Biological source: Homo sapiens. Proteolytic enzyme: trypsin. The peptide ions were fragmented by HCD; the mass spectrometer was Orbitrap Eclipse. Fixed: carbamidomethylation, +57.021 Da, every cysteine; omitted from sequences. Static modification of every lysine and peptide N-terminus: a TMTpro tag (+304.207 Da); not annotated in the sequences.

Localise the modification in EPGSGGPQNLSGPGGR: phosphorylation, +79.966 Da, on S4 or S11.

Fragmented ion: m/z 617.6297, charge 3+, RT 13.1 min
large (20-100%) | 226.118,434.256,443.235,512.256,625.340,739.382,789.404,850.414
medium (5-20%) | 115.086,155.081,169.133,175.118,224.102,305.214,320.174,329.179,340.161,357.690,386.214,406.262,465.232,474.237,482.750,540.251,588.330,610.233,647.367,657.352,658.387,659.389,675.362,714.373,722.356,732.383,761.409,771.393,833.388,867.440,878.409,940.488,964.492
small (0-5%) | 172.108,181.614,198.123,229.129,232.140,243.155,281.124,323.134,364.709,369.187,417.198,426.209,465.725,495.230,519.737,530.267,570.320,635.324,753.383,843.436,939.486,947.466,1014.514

The modification is assigned to S11: EPGSGGPQNLS(ph)GPGGR. On the basis of b4 at 675.362, b5 at 732.383 and b6 at 789.404, the site that fits is S11, not S4.

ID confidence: secure
Labelled peaks:
internal-PG	155.081
y1	175.118
internal-PQ-CO	198.123
internal-PQ	226.118
y2	232.140
whole tag	305.214
internal-PQN	340.161
y4-NH3	369.187
y4	386.214
a1	406.262
y5-NH3	426.209
b1	434.256
y5	443.235
y10-H3PO4^2+	482.750
y6-H3PO4	512.256
b3-H2O	570.320
b3	588.330
y6	610.233
y7-H3PO4	625.340
a4	647.367
b4-H2O	657.352
b4	675.362
b5-H2O	714.373
b5	732.383
y8-H3PO4	739.382
a6	761.409
b6-H2O	771.393
b6	789.404
y9-H3PO4	867.440
y10-H3PO4	964.492
b8	1014.514